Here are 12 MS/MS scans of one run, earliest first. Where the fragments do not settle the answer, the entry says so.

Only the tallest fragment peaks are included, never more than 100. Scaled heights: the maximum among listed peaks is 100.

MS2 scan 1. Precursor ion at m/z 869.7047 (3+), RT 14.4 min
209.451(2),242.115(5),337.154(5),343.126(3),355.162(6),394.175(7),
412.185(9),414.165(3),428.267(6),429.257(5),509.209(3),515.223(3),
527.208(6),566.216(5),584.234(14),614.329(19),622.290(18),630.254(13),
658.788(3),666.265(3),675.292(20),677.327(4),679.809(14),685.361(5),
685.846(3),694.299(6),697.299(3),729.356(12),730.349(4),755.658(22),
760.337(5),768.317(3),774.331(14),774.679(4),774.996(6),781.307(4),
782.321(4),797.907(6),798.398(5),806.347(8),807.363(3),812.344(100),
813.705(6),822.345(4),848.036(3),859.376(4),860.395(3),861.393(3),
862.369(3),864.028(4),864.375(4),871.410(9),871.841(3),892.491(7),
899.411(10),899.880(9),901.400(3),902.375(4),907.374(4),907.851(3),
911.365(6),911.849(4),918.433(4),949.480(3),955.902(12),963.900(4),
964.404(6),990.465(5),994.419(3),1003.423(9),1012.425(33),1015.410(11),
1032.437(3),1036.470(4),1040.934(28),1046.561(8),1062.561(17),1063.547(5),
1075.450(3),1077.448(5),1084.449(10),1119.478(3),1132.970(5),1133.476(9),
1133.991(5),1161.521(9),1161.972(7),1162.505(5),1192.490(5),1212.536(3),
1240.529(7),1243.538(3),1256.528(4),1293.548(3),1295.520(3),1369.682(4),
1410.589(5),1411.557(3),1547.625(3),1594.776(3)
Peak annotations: internal GPS = 242.115 | b4 = 343.126 | internal P[+15.9949]GPS = 355.162 | internal P[+15.9949]GPSG = 412.185 | y4 = 428.267 | b6-H2O = 509.209 | b6 = 527.208 | b7-H2O = 566.216 | b7 = 584.234 | y6 = 614.329 | y12^2 = 622.290 | y13^2 = 679.809 | y7 = 729.356 | y25^3 = 812.344 | y16^2 = 822.345 | parent-NH3^3 = 864.028 | y9 = 901.400 | y18^2 = 907.374 | y19^2 = 963.900 | b11 = 964.404 | y20-H2O^2 = 1003.423 | y20^2 = 1012.425 | y21-NH3^2 = 1032.437 | y21^2 = 1040.934 | y22-H2O^2 = 1075.450 | b12 = 1077.448 | y22^2 = 1084.449 | y23^2 = 1132.970 | y23^2+i = 1133.476
Candidate: GDP[+15.9949]GPSGPP[+15.9949]GP[+15.9949]P[+15.9949]GDDGERGDDGEVGPR
How sure: possible, 50%
Other candidates: GDP[+15.9949]GPSGP[+15.9949]P[+15.9949]GPP[+15.9949]GDDGERGDDGEVGPR - unlikely, 15%; GDP[+15.9949]GPSGP[+15.9949]PGP[+15.9949]P[+15.9949]GDDGERGDDGEVGPR - unlikely, 5%
The doubt is over which residue is modified.
Neutral mass: 2606.092 Da

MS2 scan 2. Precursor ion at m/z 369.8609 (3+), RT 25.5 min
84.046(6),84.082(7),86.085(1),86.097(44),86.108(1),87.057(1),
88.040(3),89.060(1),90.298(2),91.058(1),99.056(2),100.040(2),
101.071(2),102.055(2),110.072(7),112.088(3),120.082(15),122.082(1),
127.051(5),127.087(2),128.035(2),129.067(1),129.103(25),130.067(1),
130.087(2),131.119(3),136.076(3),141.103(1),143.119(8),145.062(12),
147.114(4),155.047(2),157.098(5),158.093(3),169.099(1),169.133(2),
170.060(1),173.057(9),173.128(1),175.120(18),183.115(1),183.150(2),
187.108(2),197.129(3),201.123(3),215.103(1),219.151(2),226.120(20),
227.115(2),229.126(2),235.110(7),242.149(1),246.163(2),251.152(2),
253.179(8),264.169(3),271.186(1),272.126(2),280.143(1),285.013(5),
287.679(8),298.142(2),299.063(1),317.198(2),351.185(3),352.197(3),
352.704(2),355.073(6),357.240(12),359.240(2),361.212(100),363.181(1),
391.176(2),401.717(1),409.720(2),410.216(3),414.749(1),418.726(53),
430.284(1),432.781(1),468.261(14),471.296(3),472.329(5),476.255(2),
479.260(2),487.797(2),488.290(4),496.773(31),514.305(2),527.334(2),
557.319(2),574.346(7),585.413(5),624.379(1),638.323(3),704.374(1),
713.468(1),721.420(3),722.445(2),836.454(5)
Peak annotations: a1 = 88.040 | imm(R-NH3) = 112.088 | imm(F) = 120.082 | internal GV-CO = 129.103 | a2 = 145.062 | b2-H2O = 155.047 | internal GV = 157.098 | y1-NH3 = 158.093 | b2 = 173.057 | y1 = 175.120 | internal VD-CO = 187.108 | internal VD = 215.103 | b3 = 272.126 | y4^2 = 287.679 | y5-NH3^2 = 352.704 | y5^2 = 361.212 | y6-H2O^2 = 409.720 | y6-NH3^2 = 410.216 | y6^2 = 418.726 | y7^2 = 468.261 | internal DFGK[+28.0313] = 476.255 | y8^2 = 496.773 | y4-NH3 = 557.319 | y4 = 574.346 | y5 = 721.420 | y6 = 836.454
Candidate: DGVDFGK[+28.0313]WR
How sure: probable, 85%
Other candidates: nothing close
Modifications: dimethylation on K7
Cleavages seen: 6 of 8
Organism: Homo sapiens
Neutral mass: 1106.561 Da

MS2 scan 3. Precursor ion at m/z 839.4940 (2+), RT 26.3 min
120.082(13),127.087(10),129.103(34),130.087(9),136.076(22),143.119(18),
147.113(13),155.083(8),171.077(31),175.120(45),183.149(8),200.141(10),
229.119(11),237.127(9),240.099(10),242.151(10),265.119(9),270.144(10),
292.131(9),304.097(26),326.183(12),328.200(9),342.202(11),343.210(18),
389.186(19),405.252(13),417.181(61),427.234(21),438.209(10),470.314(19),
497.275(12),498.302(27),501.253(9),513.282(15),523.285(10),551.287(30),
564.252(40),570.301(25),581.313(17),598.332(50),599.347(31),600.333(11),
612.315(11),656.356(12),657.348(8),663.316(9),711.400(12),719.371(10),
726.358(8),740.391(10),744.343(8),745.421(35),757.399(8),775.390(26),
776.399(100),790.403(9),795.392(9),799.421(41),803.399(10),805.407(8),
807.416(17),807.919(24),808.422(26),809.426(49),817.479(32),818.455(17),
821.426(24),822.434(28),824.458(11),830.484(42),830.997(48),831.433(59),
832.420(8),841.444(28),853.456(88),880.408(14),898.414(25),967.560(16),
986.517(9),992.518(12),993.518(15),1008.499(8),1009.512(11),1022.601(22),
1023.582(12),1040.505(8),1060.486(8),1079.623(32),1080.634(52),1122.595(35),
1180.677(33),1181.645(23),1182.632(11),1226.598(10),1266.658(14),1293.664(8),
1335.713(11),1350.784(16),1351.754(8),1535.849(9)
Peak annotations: y1 = 175.120 | b2 = 200.141 | internal TPA = 270.144 | y3-NH3 = 326.183 | b3 = 328.200 | y3 = 343.210 | y4-NH3 = 427.234 | b5 = 498.302 | y6-NH3 = 581.313 | y6 = 598.332 | b6 = 599.347 | parent-H2O^2 = 830.484 | b10 = 967.560 | y10 = 1022.601 | y11 = 1079.623 | b11 = 1080.634 | y12 = 1180.677 | y14 = 1350.784 | y16 = 1535.849
Candidate: K[+14.0157]GQGLTGPTLLPGTPAR
How sure: probable, 90%
Other candidates: nothing close
Modifications: methylation on K1
Cleavages seen: 10 of 16
Organism: Homo sapiens
Neutral mass: 1676.973 Da

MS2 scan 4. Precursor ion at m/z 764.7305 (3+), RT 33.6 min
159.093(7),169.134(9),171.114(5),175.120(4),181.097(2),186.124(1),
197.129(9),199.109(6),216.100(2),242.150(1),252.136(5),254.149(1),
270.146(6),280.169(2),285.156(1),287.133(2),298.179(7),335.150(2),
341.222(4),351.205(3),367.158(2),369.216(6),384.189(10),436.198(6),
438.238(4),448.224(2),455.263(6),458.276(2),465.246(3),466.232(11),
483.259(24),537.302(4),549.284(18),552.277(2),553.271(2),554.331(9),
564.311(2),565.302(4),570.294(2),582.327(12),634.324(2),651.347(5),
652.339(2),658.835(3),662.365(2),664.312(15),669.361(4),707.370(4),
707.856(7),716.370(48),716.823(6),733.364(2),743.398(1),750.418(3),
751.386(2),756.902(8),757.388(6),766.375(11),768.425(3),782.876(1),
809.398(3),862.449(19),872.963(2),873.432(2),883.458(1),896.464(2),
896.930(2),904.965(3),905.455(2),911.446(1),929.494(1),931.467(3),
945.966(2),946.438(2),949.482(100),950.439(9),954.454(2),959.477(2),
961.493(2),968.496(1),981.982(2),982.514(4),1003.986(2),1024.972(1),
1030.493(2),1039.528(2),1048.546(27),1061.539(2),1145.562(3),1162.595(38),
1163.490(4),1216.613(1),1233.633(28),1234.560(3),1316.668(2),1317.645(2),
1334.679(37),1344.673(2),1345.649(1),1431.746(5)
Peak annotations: nothing assigned
Candidate: not identified
Neutral mass: 2291.170 Da

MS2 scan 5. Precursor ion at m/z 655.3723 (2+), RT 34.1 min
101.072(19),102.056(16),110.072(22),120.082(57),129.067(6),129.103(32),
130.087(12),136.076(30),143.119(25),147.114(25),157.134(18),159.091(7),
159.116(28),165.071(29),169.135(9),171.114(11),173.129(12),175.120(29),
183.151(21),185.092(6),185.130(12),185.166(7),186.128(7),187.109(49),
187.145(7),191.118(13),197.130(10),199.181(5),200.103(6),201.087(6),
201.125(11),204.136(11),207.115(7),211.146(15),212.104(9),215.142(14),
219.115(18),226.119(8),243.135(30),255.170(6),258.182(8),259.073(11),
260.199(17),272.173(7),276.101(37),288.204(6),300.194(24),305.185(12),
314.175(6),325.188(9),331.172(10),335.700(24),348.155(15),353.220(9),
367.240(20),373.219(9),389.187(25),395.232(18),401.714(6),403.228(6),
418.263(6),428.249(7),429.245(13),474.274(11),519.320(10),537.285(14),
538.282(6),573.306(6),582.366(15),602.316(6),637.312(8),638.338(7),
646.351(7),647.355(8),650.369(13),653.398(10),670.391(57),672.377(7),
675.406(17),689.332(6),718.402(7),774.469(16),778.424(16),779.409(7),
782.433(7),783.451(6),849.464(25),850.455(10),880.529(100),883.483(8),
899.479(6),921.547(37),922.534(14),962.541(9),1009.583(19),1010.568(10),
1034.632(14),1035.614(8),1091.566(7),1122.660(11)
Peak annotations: imm(Q) = 101.072 | imm(F) = 120.082 | y1-H2O = 129.103 | y1-NH3 = 130.087 | y1 = 147.114 | y2-NH3 = 187.109 | y2 = 204.136 | b2-CH4SO = 212.104 | b2-NH3 = 259.073 | b2 = 276.101 | y3 = 305.185 | b3-CH4SO = 325.188 | b3 = 389.187 | y4 = 418.263 | y5 = 519.320 | b10-H2O^2 = 573.306 | parent-H2O^2 = 646.351 | y6 = 675.406 | y7 = 774.469 | y8 = 921.547 | y9 = 1034.632
Candidate: M[+15.9949]QIFVK[+27.9949]TLTGK
How sure: probable, 90%
Other candidates: nothing close
Modifications: oxidation on M1 and formylation on K6
Cleavages seen: 9 of 10
Neutral mass: 1308.730 Da

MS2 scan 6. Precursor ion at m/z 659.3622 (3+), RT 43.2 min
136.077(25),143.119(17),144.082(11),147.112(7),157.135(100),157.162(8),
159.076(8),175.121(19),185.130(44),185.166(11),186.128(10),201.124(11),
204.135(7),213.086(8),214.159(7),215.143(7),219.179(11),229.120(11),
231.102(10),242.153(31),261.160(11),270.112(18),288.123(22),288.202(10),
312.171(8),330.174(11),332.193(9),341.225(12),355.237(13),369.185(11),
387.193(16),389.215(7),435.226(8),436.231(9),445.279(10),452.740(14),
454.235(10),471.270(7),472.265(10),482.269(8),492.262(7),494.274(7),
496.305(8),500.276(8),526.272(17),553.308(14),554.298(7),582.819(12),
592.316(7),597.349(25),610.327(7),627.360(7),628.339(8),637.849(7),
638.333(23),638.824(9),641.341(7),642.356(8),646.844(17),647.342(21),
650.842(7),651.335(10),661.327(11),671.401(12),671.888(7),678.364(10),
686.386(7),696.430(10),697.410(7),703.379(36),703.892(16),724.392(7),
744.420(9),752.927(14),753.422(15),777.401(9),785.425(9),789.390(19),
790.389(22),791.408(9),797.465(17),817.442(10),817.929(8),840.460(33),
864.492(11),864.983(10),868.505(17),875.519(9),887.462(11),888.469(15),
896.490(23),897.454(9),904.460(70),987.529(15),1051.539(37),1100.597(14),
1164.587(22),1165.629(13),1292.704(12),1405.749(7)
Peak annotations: y1 = 147.112 | a2 = 157.135 | b2 = 185.130 | internal EV-CO = 201.124 | y2 = 204.135 | a3 = 214.159 | internal EV = 229.120 | internal TE = 231.102 | b3 = 242.153 | internal LF = 261.160 | internal GTE-H2O = 270.112 | internal GTE = 288.123 | internal IQL = 355.237 | internal GTEV = 387.193 | y8^2 = 452.740 | b5-H2O = 454.235 | y9-CH4SO^2 = 494.274 | y9^2 = 526.272 | b6-H2O = 553.308 | internal PEK[+28.0313]GN = 554.298 | y10^2 = 582.819 | y11-H2O^2 = 637.849 | y11-NH3^2 = 638.333 | y11^2 = 646.844 | y11^2+i = 647.342 | y6-NH3 = 661.327 | y6 = 678.364 | y12^2 = 703.379 | y13-NH3^2 = 744.420 | y13^2 = 752.927 | y13^2+i = 753.422 | y7-H2O = 789.390 | y7-NH3 = 790.389 | y14^2 = 817.442 | y8-CH4SO = 840.460 | y16-H2O^2 = 887.462 | y16^2 = 896.490 | y8 = 904.460 | y9-CH4SO = 987.529 | y9 = 1051.539 | y10 = 1164.587 | y12 = 1405.749
Candidate: ALGTEVIQLFPEK[+28.0313]GNM[+15.9949]GK
How sure: likely, 80%
Other candidates: nothing close
Neutral mass: 1975.065 Da

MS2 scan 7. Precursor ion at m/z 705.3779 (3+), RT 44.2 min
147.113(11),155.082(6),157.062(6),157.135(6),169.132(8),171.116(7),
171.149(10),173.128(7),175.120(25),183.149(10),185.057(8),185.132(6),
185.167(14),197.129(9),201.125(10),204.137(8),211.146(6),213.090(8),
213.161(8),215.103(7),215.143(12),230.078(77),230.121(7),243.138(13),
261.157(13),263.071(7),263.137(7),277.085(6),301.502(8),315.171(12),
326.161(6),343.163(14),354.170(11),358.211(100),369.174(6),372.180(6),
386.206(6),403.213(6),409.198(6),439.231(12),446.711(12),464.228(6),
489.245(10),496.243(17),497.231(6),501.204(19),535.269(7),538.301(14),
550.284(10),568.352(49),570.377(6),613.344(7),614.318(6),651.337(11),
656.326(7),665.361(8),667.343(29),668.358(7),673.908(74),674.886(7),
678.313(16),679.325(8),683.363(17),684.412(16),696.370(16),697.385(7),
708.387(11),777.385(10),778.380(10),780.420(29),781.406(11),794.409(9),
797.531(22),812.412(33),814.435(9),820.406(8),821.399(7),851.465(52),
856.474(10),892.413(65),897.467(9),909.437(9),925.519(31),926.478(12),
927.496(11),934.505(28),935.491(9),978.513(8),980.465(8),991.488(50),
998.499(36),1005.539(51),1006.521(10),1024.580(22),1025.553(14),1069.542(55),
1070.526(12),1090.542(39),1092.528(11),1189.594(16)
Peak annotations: y1 = 147.113 | y2 = 204.137 | y3 = 261.157 | y4 = 358.211 | b8^2 = 446.711 | b9^2 = 496.243 | y6 = 568.352 | y7-H2O = 665.361 | b6 = 678.313 | y7 = 683.363 | b7 = 777.385 | y8-H2O = 794.409 | y8 = 812.412 | b8 = 892.413 | y9 = 925.519 | b17^2 = 927.496 | b9 = 991.488 | y10 = 1024.580 | b10 = 1090.542 | b11 = 1189.594
Candidate: K[+14.0157]YADGEVDVVVLEDPLPGGK
How sure: possible, 55%
Other candidates: KYADGE[+14.0157]VDVVVLEDPLPGGK - unlikely, 15%; KYAD[+14.0157]GEVDVVVLEDPLPGGK - unlikely, 15%
The doubt is over which residue is modified.
Organism: Homo sapiens
Neutral mass: 2113.112 Da

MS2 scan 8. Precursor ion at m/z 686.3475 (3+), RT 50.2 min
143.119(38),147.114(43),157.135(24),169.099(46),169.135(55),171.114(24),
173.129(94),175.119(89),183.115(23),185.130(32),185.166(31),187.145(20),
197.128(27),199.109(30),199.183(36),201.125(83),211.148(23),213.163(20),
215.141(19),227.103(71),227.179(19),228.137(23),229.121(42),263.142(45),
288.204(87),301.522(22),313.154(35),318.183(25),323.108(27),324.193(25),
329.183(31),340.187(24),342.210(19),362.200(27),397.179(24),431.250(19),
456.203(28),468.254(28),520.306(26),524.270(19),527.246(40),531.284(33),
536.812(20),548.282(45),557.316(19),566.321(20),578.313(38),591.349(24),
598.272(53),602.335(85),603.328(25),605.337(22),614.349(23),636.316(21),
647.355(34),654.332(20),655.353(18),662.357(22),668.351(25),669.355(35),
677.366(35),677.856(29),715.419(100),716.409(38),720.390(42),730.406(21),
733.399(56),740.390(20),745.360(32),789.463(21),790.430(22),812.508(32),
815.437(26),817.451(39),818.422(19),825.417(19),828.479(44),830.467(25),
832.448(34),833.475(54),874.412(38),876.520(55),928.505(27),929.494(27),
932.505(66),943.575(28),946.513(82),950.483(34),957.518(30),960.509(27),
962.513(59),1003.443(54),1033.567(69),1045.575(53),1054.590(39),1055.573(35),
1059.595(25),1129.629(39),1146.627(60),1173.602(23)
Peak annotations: y1 = 175.119 | y2 = 288.204 | b4 = 456.203 | b5 = 527.246 | y4 = 531.284 | b6 = 598.272 | y5 = 602.335 | y6 = 715.419 | y7 = 828.479 | y8 = 957.518 | b9 = 1003.443 | y9 = 1054.590
Candidate: [+57.0215]-GGHFAAFEEPELLAQDIR
How sure: possible, 40%
Other candidates: GGH[+57.0215]FAAFEEPELLAQDIR - unlikely, 35%
The doubt is over which residue is modified.
Neutral mass: 2056.021 Da

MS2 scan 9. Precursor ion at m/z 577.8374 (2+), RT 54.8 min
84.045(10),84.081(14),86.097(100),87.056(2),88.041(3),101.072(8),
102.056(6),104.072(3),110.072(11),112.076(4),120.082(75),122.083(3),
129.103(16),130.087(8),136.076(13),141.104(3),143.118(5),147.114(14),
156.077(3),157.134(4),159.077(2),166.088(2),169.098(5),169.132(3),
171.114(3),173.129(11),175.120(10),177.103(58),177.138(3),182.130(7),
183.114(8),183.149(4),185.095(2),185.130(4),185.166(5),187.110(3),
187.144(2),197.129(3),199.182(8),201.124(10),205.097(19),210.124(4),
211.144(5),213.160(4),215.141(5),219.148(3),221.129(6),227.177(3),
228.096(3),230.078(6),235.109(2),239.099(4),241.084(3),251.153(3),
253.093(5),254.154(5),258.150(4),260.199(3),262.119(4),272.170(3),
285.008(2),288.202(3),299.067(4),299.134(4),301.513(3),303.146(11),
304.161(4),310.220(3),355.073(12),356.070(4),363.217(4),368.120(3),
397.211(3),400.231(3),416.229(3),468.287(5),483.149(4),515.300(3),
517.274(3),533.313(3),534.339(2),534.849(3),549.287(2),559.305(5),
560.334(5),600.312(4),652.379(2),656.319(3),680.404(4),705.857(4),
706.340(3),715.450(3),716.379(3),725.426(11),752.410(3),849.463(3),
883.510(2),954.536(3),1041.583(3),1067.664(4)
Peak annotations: imm(L/I) = 86.097 | imm(H) = 110.072 | imm(F) = 120.082 | y1 = 166.088 | a2 = 173.129 | b2-H2O = 183.114 | b2 = 201.124 | b3-H2O = 254.154 | y2 = 303.146 | y6^2 = 363.217 | y3 = 416.229 | y4 = 515.300 | y6 = 725.426 | y8 = 883.510 | y9 = 954.536 | y10 = 1041.583
Candidate: LSASAPLVIHF
How sure: likely, 80%
Other candidates: nothing close
Neutral mass: 1153.660 Da

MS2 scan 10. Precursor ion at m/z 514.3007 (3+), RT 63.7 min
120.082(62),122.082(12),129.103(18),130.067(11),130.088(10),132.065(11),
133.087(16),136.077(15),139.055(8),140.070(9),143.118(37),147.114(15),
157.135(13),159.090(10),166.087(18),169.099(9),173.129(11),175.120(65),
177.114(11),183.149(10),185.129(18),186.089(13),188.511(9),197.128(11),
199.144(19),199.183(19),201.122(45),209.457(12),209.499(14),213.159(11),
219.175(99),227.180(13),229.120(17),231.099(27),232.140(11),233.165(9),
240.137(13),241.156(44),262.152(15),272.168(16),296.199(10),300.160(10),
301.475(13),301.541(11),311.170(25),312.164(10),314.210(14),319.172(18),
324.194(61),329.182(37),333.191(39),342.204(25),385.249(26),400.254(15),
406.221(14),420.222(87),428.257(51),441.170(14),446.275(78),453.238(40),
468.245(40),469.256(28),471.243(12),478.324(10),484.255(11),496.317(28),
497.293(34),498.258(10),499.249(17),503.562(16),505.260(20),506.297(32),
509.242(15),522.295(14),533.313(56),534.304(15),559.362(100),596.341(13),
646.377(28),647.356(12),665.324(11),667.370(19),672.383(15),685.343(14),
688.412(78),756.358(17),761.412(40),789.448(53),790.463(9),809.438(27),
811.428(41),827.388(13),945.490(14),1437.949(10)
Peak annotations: a1 = 143.118 | y1 = 175.120 | y2 = 232.140 | b3-H2O = 311.170 | y3 = 319.172 | b3 = 329.182 | internal LDL = 342.204 | a4 = 400.254 | y4 = 420.222 | b4 = 428.257 | internal PAALD = 468.245 | y5 = 533.313 | b6 = 596.341 | y6 = 646.377 | b7 = 667.370 | y7 = 761.412
Candidate: [+57.0215]-LTGVPAALDLITSGR
How sure: likely, 70%
Other candidates: nothing close
Neutral mass: 1539.880 Da

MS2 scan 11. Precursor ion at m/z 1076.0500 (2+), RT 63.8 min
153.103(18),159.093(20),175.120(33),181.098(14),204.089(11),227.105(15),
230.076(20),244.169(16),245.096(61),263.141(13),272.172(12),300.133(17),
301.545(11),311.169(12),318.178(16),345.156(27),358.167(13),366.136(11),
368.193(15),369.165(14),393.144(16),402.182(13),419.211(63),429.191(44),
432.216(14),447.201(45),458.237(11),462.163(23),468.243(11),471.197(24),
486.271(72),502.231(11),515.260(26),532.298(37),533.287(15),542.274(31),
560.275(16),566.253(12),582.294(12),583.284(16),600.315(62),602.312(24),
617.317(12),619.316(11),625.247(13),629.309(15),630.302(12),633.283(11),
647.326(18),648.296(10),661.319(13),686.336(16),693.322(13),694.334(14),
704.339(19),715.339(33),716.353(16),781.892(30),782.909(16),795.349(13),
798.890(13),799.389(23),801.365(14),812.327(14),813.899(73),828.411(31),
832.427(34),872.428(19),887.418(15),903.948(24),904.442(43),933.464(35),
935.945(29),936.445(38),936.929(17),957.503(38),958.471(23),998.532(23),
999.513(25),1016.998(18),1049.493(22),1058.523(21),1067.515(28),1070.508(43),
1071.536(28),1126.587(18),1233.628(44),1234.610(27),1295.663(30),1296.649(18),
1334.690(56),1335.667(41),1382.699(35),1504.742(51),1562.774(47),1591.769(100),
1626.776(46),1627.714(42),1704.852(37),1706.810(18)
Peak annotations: b5 = 300.133 | y3 = 318.178 | b6-H2O = 429.191 | b6 = 447.201 | y5 = 486.271 | b7-H2O = 542.274 | b7 = 560.275 | y6-NH3 = 583.284 | y6 = 600.315 | b8-H2O = 629.309 | b8 = 647.326 | b9-H2O = 686.336 | b9 = 704.339 | y7 = 715.339 | y8 = 828.411 | b11 = 904.442 | b12-H2O = 1049.493 | b12 = 1067.515 | y14 = 1504.742 | y15 = 1591.769 | y16 = 1704.852
Candidate: GGGAGFISGLSYLE[+14.0157]LDNPAGNK
How sure: probable, 85%
Other candidates: nothing close
Modifications: methylation on E14
Cleavages seen: 12 of 21
Organism: Homo sapiens
Neutral mass: 2150.085 Da

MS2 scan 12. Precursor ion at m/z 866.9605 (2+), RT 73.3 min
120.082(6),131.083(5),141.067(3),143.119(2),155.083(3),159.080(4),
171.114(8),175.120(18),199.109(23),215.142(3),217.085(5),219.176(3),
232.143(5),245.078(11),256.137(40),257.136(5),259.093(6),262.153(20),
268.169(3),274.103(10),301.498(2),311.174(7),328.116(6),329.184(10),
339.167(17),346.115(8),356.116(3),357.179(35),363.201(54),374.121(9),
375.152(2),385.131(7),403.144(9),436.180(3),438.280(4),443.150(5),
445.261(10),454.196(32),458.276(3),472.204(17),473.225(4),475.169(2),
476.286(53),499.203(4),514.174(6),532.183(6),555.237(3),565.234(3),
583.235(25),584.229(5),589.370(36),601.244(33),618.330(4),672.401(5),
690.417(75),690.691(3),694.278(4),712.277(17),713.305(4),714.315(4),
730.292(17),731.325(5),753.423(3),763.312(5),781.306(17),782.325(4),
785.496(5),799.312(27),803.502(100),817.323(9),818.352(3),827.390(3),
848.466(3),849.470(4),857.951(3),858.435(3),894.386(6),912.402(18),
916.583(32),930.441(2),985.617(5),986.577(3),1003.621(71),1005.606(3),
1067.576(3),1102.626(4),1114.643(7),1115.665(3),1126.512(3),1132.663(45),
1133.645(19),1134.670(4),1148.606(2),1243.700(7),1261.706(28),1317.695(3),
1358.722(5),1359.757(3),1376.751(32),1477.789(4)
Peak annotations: a2 = 171.114 | y1 = 175.120 | b2 = 199.109 | internal LT = 215.142 | internal TD = 217.085 | internal DE = 245.078 | internal EE = 259.093 | y2 = 262.153 | internal GTD = 274.103 | a4 = 329.184 | b4-H2O = 339.167 | b4 = 357.179 | y3 = 363.201 | internal DEE = 374.121 | b5-H2O = 454.196 | y4-H2O = 458.276 | b5 = 472.204 | internal TDEE = 475.169 | y4 = 476.286 | b6-H2O = 583.235 | y5 = 589.370 | b6 = 601.244 | y6-H2O = 672.401 | y6 = 690.417 | b7-H2O = 712.277 | b7 = 730.292 | y7-H2O = 785.496 | b8-H2O = 799.312 | y7 = 803.502 | b8 = 817.323 | parent-H2O^2 = 857.951 | parent-NH3^2 = 858.435 | b9-H2O = 912.402 | y8 = 916.583 | y9-H2O = 985.617 | y9 = 1003.621 | y10-H2O = 1114.643 | y10 = 1132.663 | y11-H2O = 1243.700 | y11 = 1261.706 | y12-H2O = 1358.722 | y13 = 1477.789
Candidate: [+27.9949]-GLGTDEESILTLLTSR
How sure: probable, 90%
Other candidates: nothing close
Modifications: formylation on the N-terminus
Cleavages seen: 14 of 15
Organism: Homo sapiens
Neutral mass: 1731.906 Da

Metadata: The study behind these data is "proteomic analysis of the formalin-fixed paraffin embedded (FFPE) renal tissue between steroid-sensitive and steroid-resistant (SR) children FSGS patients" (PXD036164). The sample derives from Homo sapiens. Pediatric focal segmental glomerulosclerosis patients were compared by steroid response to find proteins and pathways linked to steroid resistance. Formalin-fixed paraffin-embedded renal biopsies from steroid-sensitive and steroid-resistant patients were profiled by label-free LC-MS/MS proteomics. FFPE sections deparaffinized (xylene, ethanol series), lysed/reduced/alkylated at 99°C, trypsin digested, C18 desalted; EASY-nLC 1200 C18 75 min gradient on Q Exactive HF-X, DDA, HCD. Proteins were subjected to digestion with trypsin. Fragment ions were generated by HCD.